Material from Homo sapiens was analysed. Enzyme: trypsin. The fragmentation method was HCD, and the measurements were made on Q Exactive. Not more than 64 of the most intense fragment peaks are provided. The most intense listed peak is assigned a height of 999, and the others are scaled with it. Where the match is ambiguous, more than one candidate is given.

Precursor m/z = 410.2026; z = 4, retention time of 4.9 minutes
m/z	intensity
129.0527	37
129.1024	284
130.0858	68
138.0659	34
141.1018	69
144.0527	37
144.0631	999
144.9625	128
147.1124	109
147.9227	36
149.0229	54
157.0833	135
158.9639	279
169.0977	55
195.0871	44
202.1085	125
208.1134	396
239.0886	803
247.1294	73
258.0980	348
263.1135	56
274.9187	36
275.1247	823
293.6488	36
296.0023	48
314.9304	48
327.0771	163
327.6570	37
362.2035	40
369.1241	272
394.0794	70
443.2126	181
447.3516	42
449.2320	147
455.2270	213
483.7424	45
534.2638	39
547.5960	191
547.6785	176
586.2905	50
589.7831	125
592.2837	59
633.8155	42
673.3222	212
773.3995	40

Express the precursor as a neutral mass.
1636.781 Da, from (m/z − 1.00728) × 4.

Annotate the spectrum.
mz,ion
147.1124,y1 +K
362.2035,y3 +SQ
449.2320,y4 +S
586.2905,y5 +H
293.6488,y5^2+
673.3222,y6 +S
455.2270,y8^2+ +HV
483.7424,y9^2+ +G
534.2638,y10^2+ +T
633.8155,y12^2+ +AQ
275.1247,b2 +HH
138.0659,b2^2+
443.2126,b4 +PA
129.1024,y1-18
130.0858,y1-17
589.7831,y11-17^2+
327.6570,b6-18^2+
247.1294,a2
592.2837,internal-PAQTGH

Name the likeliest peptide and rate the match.
HHPAQTGHVSHSSQK, probability 99%

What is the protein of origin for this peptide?
PHD finger protein 3 (PHF3, Q92576), residues 611 to 625.

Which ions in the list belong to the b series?
b2 and b4.

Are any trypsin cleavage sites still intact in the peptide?
No.